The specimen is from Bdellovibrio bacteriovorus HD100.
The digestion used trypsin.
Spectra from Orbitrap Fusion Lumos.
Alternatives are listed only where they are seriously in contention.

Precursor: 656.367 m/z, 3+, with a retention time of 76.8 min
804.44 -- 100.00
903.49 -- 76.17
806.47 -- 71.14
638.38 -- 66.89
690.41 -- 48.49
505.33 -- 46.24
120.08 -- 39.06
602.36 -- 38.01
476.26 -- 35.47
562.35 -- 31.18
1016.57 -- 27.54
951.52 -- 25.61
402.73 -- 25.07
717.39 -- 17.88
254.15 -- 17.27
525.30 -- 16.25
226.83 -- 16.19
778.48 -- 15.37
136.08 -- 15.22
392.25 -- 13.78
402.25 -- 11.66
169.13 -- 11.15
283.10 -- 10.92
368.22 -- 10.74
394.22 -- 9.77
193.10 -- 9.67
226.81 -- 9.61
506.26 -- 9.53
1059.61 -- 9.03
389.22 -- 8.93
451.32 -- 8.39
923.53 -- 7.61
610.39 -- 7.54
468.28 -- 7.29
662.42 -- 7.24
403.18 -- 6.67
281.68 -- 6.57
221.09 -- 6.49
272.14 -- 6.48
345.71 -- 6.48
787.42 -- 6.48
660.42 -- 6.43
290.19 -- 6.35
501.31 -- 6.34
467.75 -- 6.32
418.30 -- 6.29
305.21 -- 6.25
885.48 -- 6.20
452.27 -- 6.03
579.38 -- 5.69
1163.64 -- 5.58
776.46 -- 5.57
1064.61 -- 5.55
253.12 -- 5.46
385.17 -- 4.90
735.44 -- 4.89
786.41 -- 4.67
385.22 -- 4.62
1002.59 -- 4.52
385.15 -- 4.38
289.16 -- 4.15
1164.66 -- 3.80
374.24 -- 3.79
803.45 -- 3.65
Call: (+304.21)-SLGQNFLVSDTVINR (confidence 99%)
Modifications: a TMTpro tag on the N-terminus; Intensity explained: 43%; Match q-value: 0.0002; Protein: Ribosomal RNA small subunit methyltransferase A (rsmA, Q6MQ47); Observed mass: 1966.079 Da
Matched peaks:
804.44 -- 100.00 unknown
903.49 -- 76.17 y8
806.47 -- 71.14 unknown
638.38 -- 66.89 unknown
690.41 -- 48.49 b4
505.33 -- 46.24 b2
120.08 -- 39.06 imm F
602.36 -- 38.01 y5
476.26 -- 35.47 unknown
562.35 -- 31.18 b3
1016.57 -- 27.54 y9
951.52 -- 25.61 b6
402.73 -- 25.07 unknown
717.39 -- 17.88 y6
254.15 -- 17.27 unknown
525.30 -- 16.25 unknown
226.83 -- 16.19 unknown
778.48 -- 15.37 unknown
136.08 -- 15.22 unknown
392.25 -- 13.78 b1
402.25 -- 11.66 y3
169.13 -- 11.15 unknown
283.10 -- 10.92 unknown
368.22 -- 10.74 unknown
394.22 -- 9.77 unknown
193.10 -- 9.67 unknown
226.81 -- 9.61 unknown
506.26 -- 9.53 unknown
1059.61 -- 9.03 unknown
389.22 -- 8.93 unknown
451.32 -- 8.39 unknown
923.53 -- 7.61 a6
610.39 -- 7.54 unknown
468.28 -- 7.29 unknown
662.42 -- 7.24 a4
403.18 -- 6.67 internal-VSDT
281.68 -- 6.57 unknown
221.09 -- 6.49 unknown
272.14 -- 6.48 y2-NH3
345.71 -- 6.48 unknown
787.42 -- 6.48 b5-NH3
660.42 -- 6.43 unknown
290.19 -- 6.35 unknown
501.31 -- 6.34 y4
467.75 -- 6.32 unknown
418.30 -- 6.29 unknown
305.21 -- 6.25 whole tag
885.48 -- 6.20 y8-H2O
452.27 -- 6.03 unknown
579.38 -- 5.69 unknown
1163.64 -- 5.58 y10
776.46 -- 5.57 unknown
1064.61 -- 5.55 b7
253.12 -- 5.46 unknown
385.17 -- 4.90 unknown
735.44 -- 4.89 unknown
786.41 -- 4.67 y7-H2O
385.22 -- 4.62 y3-NH3
1002.59 -- 4.52 unknown
385.15 -- 4.38 unknown
289.16 -- 4.15 y2
1164.66 -- 3.80 unknown
374.24 -- 3.79 unknown
803.45 -- 3.65 unknown